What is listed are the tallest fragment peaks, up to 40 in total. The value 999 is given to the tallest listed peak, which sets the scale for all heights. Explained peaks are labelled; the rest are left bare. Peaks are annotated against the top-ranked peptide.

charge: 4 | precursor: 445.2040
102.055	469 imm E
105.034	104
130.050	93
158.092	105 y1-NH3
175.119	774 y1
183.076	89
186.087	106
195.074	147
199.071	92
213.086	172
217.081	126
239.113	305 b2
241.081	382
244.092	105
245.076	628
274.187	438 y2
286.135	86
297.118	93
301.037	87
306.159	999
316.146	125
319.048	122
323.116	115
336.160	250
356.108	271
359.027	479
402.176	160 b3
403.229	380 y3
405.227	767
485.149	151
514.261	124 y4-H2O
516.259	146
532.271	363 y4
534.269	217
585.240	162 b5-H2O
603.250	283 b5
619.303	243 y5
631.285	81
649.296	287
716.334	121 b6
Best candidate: THYSNIEANESEEVR
Probability: 0.99
Modifications: none
Formula: C73H112N22O30
Mass error: -2.6 ppm
Cleavages seen: 9 of 14
Taxon: Homo sapiens
Order taken from the database: T1-H2, S4-N5, E7-E10

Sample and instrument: organism=Homo sapiens. Sample conditions: material: colorectal tissue, microdissected cells (FFPE); clinical group: normal mucosa. The sample was digested using trypsin. Dissociation method: HCD.